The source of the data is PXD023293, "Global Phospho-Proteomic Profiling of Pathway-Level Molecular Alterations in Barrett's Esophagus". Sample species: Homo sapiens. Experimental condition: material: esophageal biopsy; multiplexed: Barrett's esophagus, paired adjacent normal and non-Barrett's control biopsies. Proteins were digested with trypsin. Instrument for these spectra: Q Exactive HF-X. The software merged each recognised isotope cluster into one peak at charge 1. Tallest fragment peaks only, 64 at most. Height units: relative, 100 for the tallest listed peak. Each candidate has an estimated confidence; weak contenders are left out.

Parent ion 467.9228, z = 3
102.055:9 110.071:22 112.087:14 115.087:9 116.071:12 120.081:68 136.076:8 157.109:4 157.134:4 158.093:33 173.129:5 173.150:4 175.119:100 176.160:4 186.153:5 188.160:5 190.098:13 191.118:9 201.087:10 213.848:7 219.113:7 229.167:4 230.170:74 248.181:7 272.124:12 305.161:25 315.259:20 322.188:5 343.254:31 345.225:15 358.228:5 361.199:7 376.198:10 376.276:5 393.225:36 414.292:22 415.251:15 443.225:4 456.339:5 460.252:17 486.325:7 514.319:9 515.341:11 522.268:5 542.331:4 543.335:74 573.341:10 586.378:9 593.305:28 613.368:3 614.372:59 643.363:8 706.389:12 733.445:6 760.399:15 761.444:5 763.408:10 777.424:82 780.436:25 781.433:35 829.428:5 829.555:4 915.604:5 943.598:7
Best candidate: [+229.1629]-QGVEADIN[+0.9840]GLR - 99%
Monoisotopic mass: 1400.7462 Da | Error: +0.2 ppm | Matched intensity: 30% | Bond coverage: 8 of 10 | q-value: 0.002 | Neutral mass: 1400.747 Da | Order not shown by the fragments: A5-D6, G9-L10
Annotation:
175.119  y1
345.225  y3
460.252  y4
573.341  y5
358.228  b1
415.251  b2
514.319  b3
643.363  b4
829.428  b6
157.109  y1-H2O
158.093  y1-NH3
443.225  y4-NH3
486.325  a3
102.055  E immonium
112.087  R-NH3 immonium
230.170  tag ion